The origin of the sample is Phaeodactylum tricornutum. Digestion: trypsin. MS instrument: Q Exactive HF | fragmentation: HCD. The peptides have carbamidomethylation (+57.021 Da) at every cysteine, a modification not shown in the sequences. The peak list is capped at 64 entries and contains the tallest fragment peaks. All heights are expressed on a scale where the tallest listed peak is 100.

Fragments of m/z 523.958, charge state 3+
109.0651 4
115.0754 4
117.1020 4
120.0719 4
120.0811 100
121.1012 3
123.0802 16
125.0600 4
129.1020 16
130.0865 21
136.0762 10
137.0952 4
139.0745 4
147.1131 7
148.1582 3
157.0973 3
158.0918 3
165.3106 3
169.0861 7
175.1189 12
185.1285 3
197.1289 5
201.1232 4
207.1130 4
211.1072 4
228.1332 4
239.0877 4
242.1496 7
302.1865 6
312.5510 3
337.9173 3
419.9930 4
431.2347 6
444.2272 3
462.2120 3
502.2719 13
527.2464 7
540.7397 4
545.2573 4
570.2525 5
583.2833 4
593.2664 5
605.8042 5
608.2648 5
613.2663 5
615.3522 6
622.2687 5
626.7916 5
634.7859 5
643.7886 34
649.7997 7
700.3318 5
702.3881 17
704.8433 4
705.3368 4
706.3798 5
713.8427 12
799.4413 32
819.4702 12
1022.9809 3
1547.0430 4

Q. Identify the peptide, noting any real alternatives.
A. QLSTDILPSLAANAR [confident, 99%]

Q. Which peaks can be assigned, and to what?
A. y8 at 799.4413, y7 at 702.3881, y5 at 502.2719, y1 at 175.1189, b5-H2O at 527.2464, b2 at 242.1496, y4 at 431.2347, y6 at 615.3522, b5 at 545.2573, y1-NH3 at 158.0918

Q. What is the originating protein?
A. Uncharacterized protein (PHATRDRAFT_bd1699, B7S470), residues 140 to 154.

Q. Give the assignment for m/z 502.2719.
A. m/z: 502.2719 | Ion: y5 | Description: the last 5 residues (AANAR), charge 1+

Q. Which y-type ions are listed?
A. y1, y4, y5, y6, y7 and y8.

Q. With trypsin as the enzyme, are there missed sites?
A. The peptide contains none.